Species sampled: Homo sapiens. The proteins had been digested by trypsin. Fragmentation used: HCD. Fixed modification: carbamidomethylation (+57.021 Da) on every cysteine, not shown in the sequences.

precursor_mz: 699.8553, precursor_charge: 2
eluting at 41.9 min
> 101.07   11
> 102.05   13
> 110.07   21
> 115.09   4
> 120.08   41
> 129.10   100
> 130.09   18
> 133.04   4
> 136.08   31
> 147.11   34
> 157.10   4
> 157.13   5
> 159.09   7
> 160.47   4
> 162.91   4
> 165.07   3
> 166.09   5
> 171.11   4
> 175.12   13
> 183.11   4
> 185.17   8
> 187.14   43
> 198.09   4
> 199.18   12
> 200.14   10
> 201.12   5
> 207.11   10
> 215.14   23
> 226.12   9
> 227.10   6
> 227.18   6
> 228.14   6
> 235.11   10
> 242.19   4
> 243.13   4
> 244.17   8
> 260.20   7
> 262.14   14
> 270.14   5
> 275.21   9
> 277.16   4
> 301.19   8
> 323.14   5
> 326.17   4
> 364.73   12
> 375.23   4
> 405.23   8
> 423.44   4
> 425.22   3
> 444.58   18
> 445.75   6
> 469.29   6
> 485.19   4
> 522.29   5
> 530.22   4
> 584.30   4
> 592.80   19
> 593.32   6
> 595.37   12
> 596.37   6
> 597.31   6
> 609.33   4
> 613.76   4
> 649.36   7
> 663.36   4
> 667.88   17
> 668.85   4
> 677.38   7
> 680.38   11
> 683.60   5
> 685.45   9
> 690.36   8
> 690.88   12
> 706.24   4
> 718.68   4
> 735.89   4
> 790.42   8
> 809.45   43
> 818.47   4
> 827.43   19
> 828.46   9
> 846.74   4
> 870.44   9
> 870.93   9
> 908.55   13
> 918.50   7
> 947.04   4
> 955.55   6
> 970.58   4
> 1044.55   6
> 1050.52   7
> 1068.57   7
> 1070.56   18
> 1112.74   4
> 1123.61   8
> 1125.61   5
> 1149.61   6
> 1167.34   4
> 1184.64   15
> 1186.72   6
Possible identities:
1. TLNNQFASFIDK via the M+1 peak: moderate, 80%
Observed mass: 1397.696 Da (M+1 peak)
Marked peaks: y1 +K at 147.11 | y2 +D at 262.14 | y3 +I at 375.23 | y4 +F at 522.29 | y5 +S at 609.33 | y7 +FA at 827.43 | b2 +TL at 215.14 | y1-H2O at 129.10 | y1-NH3 at 130.09 | b4-H2O at 425.22 | a2 at 187.14 | a3 at 301.19 | p-H2O^2+ at 690.36 | Imm-Q at 101.07 | Imm-F at 120.08